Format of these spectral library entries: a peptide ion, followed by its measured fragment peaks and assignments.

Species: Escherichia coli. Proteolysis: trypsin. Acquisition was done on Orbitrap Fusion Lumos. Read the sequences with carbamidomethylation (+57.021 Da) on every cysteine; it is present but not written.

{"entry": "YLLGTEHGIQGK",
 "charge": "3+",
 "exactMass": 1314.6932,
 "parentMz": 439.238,
 "data": [[129.102,1177,"y(1)-H2O"],[130.086,368,"y(1)-NH3"],[136.076,10000,"Y immonium"],[147.113,695,"y(1)"],[171.113,515,"internal-LG"],[178.286,573],[186.124,365,"y(2)-H2O"],[199.180,925,"internal-LL-CO"],[204.134,1566,"y(2)"],[227.175,341,"internal-LL"],[249.160,5986,"a(2)"],[277.154,1281,"b(2)"],[314.182,363,"y(3)-H2O"],[315.166,688,"y(3)-NH3"],[320.182,934,"y(6)++"],[332.193,770,"y(3)"],[375.698,378,"y(7)-H2O++"],[376.194,514,"y(7)-NH3++"],[384.703,379,"y(7)++"],[426.222,343,"y(8)-H2O++"],[435.228,787,"y(8)++"],[454.733,615,"y(9)-H2O++"],[463.738,2842,"y(9)++"],[482.200,413],[502.298,1790,"y(5)"],[511.275,634,"y(10)-H2O++"],[520.280,2598,"y(10)++"],[538.262,388],[539.355,424],[557.365,674],[567.288,329],[576.822,374,"y(11)++"],[590.325,505],[595.283,677],[639.357,1628,"y(6)"],[708.367,472],[723.342,455],[768.399,571,"y(7)"],[836.425,403],[926.468,1251,"y(9)"]]}
Match probability: 0.99

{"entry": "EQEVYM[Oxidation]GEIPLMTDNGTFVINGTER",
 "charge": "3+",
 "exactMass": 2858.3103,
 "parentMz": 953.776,
 "data": [[175.119,2238,"y(1)"],[178.287,1996],[183.149,4238,"internal-IP-CO"],[205.064,1160,"internal-M[Oxidation]G"],[211.144,4924,"internal-IP"],[240.098,4780,"b(2)-H2O"],[258.108,1765,"b(2)"],[311.106,1985,"internal-YM[Oxidation]"],[334.107,2012,"internal-M[Oxidation]GE"],[342.185,1310,"internal-PLM"],[352.114,1168],[369.140,5928,"b(3)-H2O"],[387.151,2686,"b(3)"],[440.214,1289],[462.231,3230,"y(4)"],[468.209,3901,"b(4)-H2O"],[486.220,1326,"b(4)"],[497.170,3376,"internal-YM[Oxidation]GE"],[558.260,2021,"y(5)-H2O"],[576.274,7520,"y(5)"],[610.255,1122],[631.273,2052,"b(5)-H2O"],[689.358,10000,"y(6)"],[788.426,7915,"y(7)"],[935.495,8960,"y(8)"],[982.380,2499,"b(8)"],[1036.541,2925,"y(9)"],[1093.562,5439,"y(10)"],[1095.467,2720,"b(9)"],[1190.584,1342,"y(11)-NH3"],[1207.606,4412,"y(11)"],[1305.607,1503,"b(11)"],[1322.632,3477,"y(12)"],[1405.670,1109,"y(13)-H2O"],[1406.660,1851,"y(13)-NH3"],[1423.679,4226,"y(13)"],[1537.701,1316,"b(13)"],[1554.718,1752,"y(14)"],[1746.846,1136,"y(16)-H2O"],[1764.856,1547,"y(16)"]]}
Match probability: 0.99

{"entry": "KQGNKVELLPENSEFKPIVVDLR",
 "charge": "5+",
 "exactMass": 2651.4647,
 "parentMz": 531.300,
 "data": [[171.113,1093],[175.119,954,"y(1)"],[178.287,10000],[199.108,1058,"internal-PE-CO"],[227.102,995,"internal-PE"],[229.118,1224,"internal-VE"],[251.653,876,"y(4)++"],[288.203,8872,"y(2)"],[403.229,3989,"y(3)"],[432.188,944],[449.261,2106,"b(8)++"],[491.806,2186],[497.964,2581],[502.298,5063,"y(4)"],[505.803,5981,"b(9)++"],[525.644,1063],[525.975,1293],[554.327,1008,"b(10)++"],[584.353,2218],[601.367,2119,"y(5)"],[608.359,1383,"y(10)++"],[618.851,2283,"b(11)++"],[651.875,2964,"y(11)++"],[667.372,942],[689.375,1871],[697.916,2284],[708.897,1440,"y(12)++"],[709.397,1610,"y(12)++ isotope"],[746.443,1608],[811.503,5786,"y(7)"],[1010.600,3005,"b(9)"]]}
Match probability: 0.99

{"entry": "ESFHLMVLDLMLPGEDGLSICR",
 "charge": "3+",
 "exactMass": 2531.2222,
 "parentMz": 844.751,
 "data": [[167.081,738],[175.119,630,"y(1)"],[178.288,4109],[185.092,667],[201.123,579,"internal-LS"],[211.144,569,"internal-LP"],[212.103,909],[229.118,936,"internal-LD"],[279.134,2098],[332.193,869],[335.149,613,"y(2)"],[399.152,666,"internal-PGED"],[441.180,561],[455.213,1278],[501.210,879,"b(4)"],[502.298,825],[535.266,965,"y(4)"],[541.261,797],[552.261,2300,"y(10)++"],[568.252,577],[569.256,634,"internal-PGEDGL"],[586.280,578],[614.293,1135,"b(5)"],[705.372,2739,"y(6)"],[718.376,585],[745.334,1385,"b(6)"],[820.397,1047,"y(7)"],[823.355,584],[826.392,767,"b(7)-H2O"],[846.430,10000],[957.487,651,"b(8)"],[1006.462,1835,"y(9)"],[1055.505,696],[1072.515,2722,"b(9)"],[1073.516,3940],[1086.492,564,"y(10)-NH3"],[1103.514,7607,"y(10)"],[1149.596,560],[1185.595,2018,"b(10)"],[1317.641,945]]}
Match probability: 0.99